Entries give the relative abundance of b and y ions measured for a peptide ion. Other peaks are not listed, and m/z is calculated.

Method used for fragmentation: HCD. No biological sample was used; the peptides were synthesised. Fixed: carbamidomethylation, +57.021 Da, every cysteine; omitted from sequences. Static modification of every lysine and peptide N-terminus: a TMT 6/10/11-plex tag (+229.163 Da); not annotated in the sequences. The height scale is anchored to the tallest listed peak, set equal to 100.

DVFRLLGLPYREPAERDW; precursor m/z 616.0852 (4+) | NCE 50
205.097|10 <y1>
320.124|8 <y2>
345.197|100 <b1>
374.221|37 <b4^2+>
430.763|6 <b5^2+>
444.266|57 <b2>
476.225|8 <y3>
487.305|6 <b6^2+>
515.816|49 <b7^2+>
520.647|4 <b11^3+>
563.661|1 <b12^3+>
572.358|23 <b8^2+>
591.334|16 <b3>
605.268|2 <y4>
620.884|4 <b9^2+>
659.812|2 <y10^2+>
676.305|5 <y5>
702.416|9 <b10^2+>
744.865|2 <y12^2+>
747.435|2 <b4>
773.358|15 <y6>
1030.625|4 <b7>
1143.709|1 <b8>

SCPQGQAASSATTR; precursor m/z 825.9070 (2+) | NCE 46
175.119|72 <y1>
276.167|15 <y2>
317.202|72 <b1>
448.251|14 <y4>
477.233|100 <b2>
535.283|12 <y5>
574.286|8 <b3>
622.315|11 <y6>
693.353|12 <y7>
702.344|34 <b4>
759.366|28 <b5>
764.390|18 <y8>
887.424|30 <b6>
892.448|7 <y9>
949.470|20 <y10>
958.461|16 <b7>
1029.499|7 <b8>
1077.528|5 <y11>
1174.581|27 <y12>

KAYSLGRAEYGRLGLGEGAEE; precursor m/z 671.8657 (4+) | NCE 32
148.060|100 <y1>
277.103|19 <y2>
294.218|31 <b1^2+>
329.736|16 <b2^2+>
348.140|3 <y3>
405.162|3 <y4>
411.268|20 <b3^2+>
412.261|29 <b7^3+>
454.784|5 <b4^2+>
478.954|54 <b9^3+>
533.308|5 <b10^3+>
539.837|4 <b6^2+>
604.349|23 <b12^3+>
760.767|21 <b17^3+>
779.774|32 <b18^3+>
803.453|99 <b19^3+>
846.467|97 <b20^3+>
932.463|8 <y18^2+>
1013.995|8 <y19^2+>
1049.514|14 <y20^2+>
1250.601|8 <y12>

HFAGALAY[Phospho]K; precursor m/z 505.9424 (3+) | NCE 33
257.652|11 <b2^2+>
293.171|12 <b3^2+>
310.156|2 <y2^2+>
321.682|100 <b4^2+>
345.675|73 <y3^2+>
357.200|79 <b5^2+>
367.229|27 <b1>
376.276|43 <y1>
402.217|38 <y4^2+>
413.742|12 <b6^2+>
449.261|3 <b7^2+>
514.298|12 <b2>
585.335|12 <b3>
619.305|79 <y2>
642.356|31 <b4>
690.343|95 <y3>
713.393|81 <b5>
803.427|13 <y4>
826.477|11 <b6>
874.464|2 <y5>
897.514|1 <b7>
931.485|4 <y6>

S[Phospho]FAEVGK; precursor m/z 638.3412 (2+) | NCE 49
376.276|45 <y1>
397.169|19 <b1>
433.297|100 <y2>
532.366|44 <y3>
615.274|3 <b3>
661.408|14 <y4>
732.445|12 <y5>
744.317|2 <b4>
879.514|4 <y6>

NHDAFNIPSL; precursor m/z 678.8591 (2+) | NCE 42
110.071|5 <imm(H)>
132.102|5 <y1>
219.134|44 <y2>
316.187|74 <y3>
344.213|37 <b1>
407.706|23 <b5^2+>
464.727|35 <b6^2+>
481.272|33 <b2>
596.299|100 <b3>
667.336|56 <b4>
814.405|26 <b5>
928.447|56 <b6>

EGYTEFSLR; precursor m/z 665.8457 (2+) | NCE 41
175.119|100 <y1>
288.203|13 <y2>
359.213|30 <b1>
375.235|9 <y3>
416.234|25 <b2>
522.303|36 <y4>
579.298|39 <b3>
651.346|8 <y5>
680.345|37 <b4>
752.394|8 <y6>
809.388|82 <b5>
915.457|4 <y7>
956.456|19 <b6>
972.479|28 <y8>
1043.488|11 <b7>

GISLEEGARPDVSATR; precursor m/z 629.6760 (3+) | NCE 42
175.119|100 <y1>
276.167|7 <y2>
287.192|28 <b1>
347.204|7 <y3>
373.196|7 <y7^2+>
400.276|27 <b2>
434.236|18 <y4>
451.246|3 <y8^2+>
486.765|2 <y9^2+>
487.308|58 <b3>
515.275|38 <y10^2+>
533.304|87 <y5>
571.822|13 <b9^2+>
579.797|17 <y11^2+>
600.392|41 <b4>
644.318|3 <y12^2+>
648.331|16 <y6>
677.862|62 <b11^2+>
700.860|4 <y13^2+>
729.434|51 <b5>
744.376|9 <y14^2+>
745.384|75 <y7>
770.912|13 <b13^2+>
800.918|4 <y15^2+>
806.431|6 <b14^2+>
856.954|9 <b15^2+>
858.477|21 <b6>
915.498|16 <b7>
986.536|8 <b8>
1029.544|2 <y10>

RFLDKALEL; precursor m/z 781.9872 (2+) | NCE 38
386.271|20 <b1>
533.340|5 <b2>
559.858|17 <b5^2+>
595.377|33 <b6^2+>
646.424|7 <b3>
651.919|37 <b7^2+>
716.440|65 <b8^2+>
761.451|100 <b4>
802.524|62 <y5>
917.551|9 <y6>
1030.635|3 <y7>
1177.703|13 <y8>

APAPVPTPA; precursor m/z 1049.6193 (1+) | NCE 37
187.108|94 <y2>
288.155|6 <y3>
301.207|100 <b1>
385.208|24 <y4>
398.260|28 <b2>
469.297|95 <b3>
484.277|2 <y5>
566.350|20 <b4>
581.329|6 <y6>
665.418|43 <b5>
749.419|4 <y8>
863.519|4 <b7>

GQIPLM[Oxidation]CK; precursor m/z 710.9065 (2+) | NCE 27
415.250|36 <b2>
528.334|100 <b3>
536.306|9 <y2>
893.479|55 <y5>

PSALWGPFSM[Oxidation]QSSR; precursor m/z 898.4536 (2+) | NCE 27
175.119|15 <y1>
262.151|6 <y2>
349.183|7 <y3>
414.255|20 <b2>
477.242|8 <y4>
485.292|53 <b3>
598.376|100 <b4>
711.309|4 <y6>
784.456|74 <b5>
841.477|40 <b6>
955.430|15 <y8>
1012.452|36 <y9>
1085.598|7 <b8>
1172.630|4 <b9>
1198.531|22 <y10>
1311.615|10 <y11>
1319.666|4 <b10>
1382.652|3 <y12>
1469.684|4 <y13>

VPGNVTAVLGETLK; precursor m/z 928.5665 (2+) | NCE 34
329.239|100 <b1>
376.276|18 <y1>
426.291|1 <b2>
483.313|2 <b3>
489.360|6 <y2>
590.407|12 <y3>
597.356|6 <b4>
696.424|6 <b5>
719.450|4 <y4>
764.451|18 <y13^2+>
776.472|24 <y5>
797.472|3 <b6>
868.509|5 <b7>
889.556|20 <y6>
967.577|7 <b8>
988.624|8 <y7>
1059.661|7 <y8>
1080.661|4 <b9>
1137.683|1 <b10>
1160.709|9 <y9>
1259.777|2 <y10>
1266.725|2 <b11>
1367.773|1 <b12>
1373.820|1 <y11>
1527.894|27 <y13>

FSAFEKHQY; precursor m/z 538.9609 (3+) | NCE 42
182.081|19 <y1>
310.140|2 <y2>
377.239|33 <b1>
447.199|5 <y3>
464.271|59 <b2>
535.308|96 <b3>
584.842|100 <b6^2+>
653.371|8 <b7^2+>
682.376|47 <b4>
804.457|2 <y4>
811.419|44 <b5>
933.499|1 <y5>
1080.568|1 <y6>
1151.605|1 <y7>